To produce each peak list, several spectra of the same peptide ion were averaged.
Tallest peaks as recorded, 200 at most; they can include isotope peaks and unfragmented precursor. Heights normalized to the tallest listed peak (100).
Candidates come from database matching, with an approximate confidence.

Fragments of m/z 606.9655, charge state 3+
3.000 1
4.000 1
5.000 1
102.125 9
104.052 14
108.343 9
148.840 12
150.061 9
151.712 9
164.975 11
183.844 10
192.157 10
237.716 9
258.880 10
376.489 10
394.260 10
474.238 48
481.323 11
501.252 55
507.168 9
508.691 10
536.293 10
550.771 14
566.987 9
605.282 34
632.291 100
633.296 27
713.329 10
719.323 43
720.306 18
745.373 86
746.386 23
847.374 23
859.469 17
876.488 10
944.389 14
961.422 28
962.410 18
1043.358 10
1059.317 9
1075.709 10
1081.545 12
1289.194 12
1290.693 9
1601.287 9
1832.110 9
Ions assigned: 474.24 -> y4, 605.28 -> y5, 719.32 -> y6, 847.37 -> y7, 961.42 -> y8, 501.25 -> b3, 632.29 -> b4, 745.37 -> b5, 944.39 -> y8-NH3, 104.05 -> Imm-M, 633.30 -> b4 13C, 746.39 -> b5 13C, 962.41 -> y8 13C
Peptide: [iTRAQ4plex]-QNNMILNQNMGQNR
ID confidence: 0.99
Other possibilities: -
Molecular formula: C69[13C]3H123N26[15N]O24S2; Intensity explained: 62%; Bonds covered: 8 of 13; Order not fixed by the main ion series: Q1-N3, G11-R14

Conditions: Material from Plasmodium falciparum was analysed. Spectra were acquired by HCD fragmentation.